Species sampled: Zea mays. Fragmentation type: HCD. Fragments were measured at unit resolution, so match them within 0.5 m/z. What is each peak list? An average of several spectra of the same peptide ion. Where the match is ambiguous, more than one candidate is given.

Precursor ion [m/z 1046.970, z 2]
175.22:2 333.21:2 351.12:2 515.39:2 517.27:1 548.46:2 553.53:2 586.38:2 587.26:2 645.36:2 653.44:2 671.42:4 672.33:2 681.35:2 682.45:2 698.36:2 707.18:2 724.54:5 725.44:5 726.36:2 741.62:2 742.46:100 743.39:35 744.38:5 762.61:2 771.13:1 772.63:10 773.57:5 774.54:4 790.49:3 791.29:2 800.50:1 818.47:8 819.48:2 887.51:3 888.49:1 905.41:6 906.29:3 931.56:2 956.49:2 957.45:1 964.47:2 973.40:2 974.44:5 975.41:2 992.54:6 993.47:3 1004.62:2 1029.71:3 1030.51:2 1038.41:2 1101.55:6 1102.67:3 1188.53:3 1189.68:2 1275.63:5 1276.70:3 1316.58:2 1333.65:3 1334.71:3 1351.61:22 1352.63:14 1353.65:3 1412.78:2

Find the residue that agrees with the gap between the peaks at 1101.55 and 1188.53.
The gap is 86.98, which matches serine (S), residue mass 87.03.

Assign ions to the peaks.
333.21 [y3], 645.36 [y6], 742.46 [y7], 1101.55 [y10], 1188.53 [y11], 1275.63 [y12], 681.35 [b7], 818.47 [b8], 905.41 [b9], 992.54 [b10], 1351.61 [b13], 724.54 [y7-18], 725.44 [y7-17], 887.51 [b9-18], 974.44 [b10-18], 1333.65 [b13-18], 790.49 [a8], 726.36 [y7-17 13C], 743.39 [y7 13C], 819.48 [b8 13C], 906.29 [b9 13C], 993.47 [b10 13C], 1102.67 [y10 13C], 1189.68 [y11 13C], 1276.70 [y12 13C], 1352.63 [b13 13C]

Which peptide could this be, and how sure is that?
SSGFSSQHSSPFDPPSQTGR
Reliability: secure

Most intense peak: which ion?
The peak at m/z 742.46 comes from y7, that is, the last 7 residues (PPSQTGR), charge 1+.

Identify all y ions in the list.
y3, y6, y7, y10, y11 and y12.